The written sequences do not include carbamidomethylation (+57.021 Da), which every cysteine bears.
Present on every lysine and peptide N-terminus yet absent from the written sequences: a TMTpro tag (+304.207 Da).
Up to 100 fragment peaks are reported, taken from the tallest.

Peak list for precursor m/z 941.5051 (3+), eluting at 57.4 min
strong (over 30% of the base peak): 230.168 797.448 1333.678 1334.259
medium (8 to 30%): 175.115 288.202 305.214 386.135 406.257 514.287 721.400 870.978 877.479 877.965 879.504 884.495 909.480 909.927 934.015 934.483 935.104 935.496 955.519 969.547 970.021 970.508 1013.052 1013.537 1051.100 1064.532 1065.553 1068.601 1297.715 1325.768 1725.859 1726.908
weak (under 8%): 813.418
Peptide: TLSDVEDQKELASPVSPELR picked at isotope +1
Assignment confidence: 0.80
Not ruled out: TLSDVEDQ[Deamidated]KELASPVSPELR (confidence 0.05)
Protein: E3 ubiquitin-protein ligase UBR4 (UBR4, Q5T4S7); Protein positions: 166-185
Peak identities for the first candidate: 288.202 y2, 305.214 whole tag, 406.257 b1, 721.400 b4, 797.448 y7, 877.479 b10++, 879.504 y13++, 934.015 b11++, 955.519 y9, 1013.052 b13++, 1064.532 b7, 1068.601 y10

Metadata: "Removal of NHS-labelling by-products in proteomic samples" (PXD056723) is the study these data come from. The study's record names Homo sapiens and Bos taurus. Recorded for this sample: strain: Expi293; material: cell line tryptic peptides; treatment: Tris quench. Protein cleavage by trypsin. Spectra from Orbitrap Ascend, fragmentation method HCD.